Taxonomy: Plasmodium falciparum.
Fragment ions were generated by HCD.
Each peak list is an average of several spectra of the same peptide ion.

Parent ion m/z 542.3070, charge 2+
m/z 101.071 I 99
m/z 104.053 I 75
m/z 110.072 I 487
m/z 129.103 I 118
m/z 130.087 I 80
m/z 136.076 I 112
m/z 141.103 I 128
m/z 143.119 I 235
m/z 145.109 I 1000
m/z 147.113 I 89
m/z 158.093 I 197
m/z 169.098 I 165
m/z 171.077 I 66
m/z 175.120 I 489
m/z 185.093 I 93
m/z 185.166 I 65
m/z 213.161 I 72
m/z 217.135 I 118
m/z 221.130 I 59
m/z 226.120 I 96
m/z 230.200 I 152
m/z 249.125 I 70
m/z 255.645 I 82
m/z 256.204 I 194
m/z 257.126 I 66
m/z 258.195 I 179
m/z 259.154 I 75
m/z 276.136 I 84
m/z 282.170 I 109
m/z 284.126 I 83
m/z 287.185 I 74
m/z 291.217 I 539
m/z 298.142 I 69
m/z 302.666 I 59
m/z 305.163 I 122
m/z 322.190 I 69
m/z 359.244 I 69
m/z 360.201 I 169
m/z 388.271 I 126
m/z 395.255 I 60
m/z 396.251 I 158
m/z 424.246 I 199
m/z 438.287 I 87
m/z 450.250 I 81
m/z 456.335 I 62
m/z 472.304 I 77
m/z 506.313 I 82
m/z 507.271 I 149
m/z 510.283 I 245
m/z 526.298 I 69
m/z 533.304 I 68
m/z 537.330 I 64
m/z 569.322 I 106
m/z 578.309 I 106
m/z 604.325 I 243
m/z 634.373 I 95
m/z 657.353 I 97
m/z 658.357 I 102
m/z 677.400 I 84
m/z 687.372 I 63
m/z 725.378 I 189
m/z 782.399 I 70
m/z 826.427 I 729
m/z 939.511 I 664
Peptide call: [iTRAQ4plex]-ITFQQFR
Certainty: 99%
Other possibilities: nothing close
Modified residues: an iTRAQ 4-plex tag on the N-terminus; Formula: C48[13C]3H78N13[15N]O12; Calculated mass: 1082.5995 Da; Matched intensity: 37%; Backbone bonds with an ion: 6 of 6; Residues whose order the peaks leave open: none
Peak labels: imm(Q) 101.071, cleaved tag 145.109, y1-NH3+ 158.093, y1+ 175.120, a1+ 230.200, b1+ 258.195, y2-NH3+ 305.163, y2+ 322.190, b2+ 359.244, y3+ 450.250, b3+ 506.313, prec-H2O++ 533.304, y4+ 578.309, b4+ 634.373, y5+ 725.378, y6+ 826.427